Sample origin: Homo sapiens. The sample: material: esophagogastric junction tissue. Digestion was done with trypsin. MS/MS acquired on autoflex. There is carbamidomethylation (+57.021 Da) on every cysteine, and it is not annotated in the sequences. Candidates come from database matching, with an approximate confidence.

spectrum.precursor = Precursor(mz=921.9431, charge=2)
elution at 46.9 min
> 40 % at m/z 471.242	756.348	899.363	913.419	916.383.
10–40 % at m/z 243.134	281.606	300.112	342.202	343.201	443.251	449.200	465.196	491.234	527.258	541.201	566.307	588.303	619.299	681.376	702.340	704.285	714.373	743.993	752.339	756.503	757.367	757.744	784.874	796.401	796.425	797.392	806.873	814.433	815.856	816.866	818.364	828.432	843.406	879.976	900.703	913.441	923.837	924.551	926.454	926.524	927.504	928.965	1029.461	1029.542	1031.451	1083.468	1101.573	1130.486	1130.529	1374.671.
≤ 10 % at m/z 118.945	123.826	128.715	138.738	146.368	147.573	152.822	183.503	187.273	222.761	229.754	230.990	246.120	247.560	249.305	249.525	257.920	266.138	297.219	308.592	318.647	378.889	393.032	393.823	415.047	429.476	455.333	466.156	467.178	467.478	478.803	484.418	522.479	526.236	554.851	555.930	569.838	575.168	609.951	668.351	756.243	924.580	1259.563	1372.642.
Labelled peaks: [(342.202, "b3"), (443.251, "a4"), (471.242, "b4"), (491.234, "y4"), (566.307, "b5-H2O"), (619.299, "y5"), (756.348, "y6"), (796.401, "b7-H2O"), (806.873, "y13-H2O^2"), (814.433, "b7"), (815.856, "y13^2"), (899.363, "y7-NH3"), (913.441, "precursor-NH3^2"), (916.383, "y7"), (927.504, "b8"), (1029.461, "y8"), (1130.529, "y9"), (1259.563, "y10"), (1372.642, "y11")]
Top candidate: VLEELETLCHQNMAR
Match probability: 0.99
Other possibilities: none
PTMs: only the fixed ones | Intensity explained: 39% | Precursor neutral mass: 1841.872 Da | Residues the ladder does not order: V1-L2, N12-R15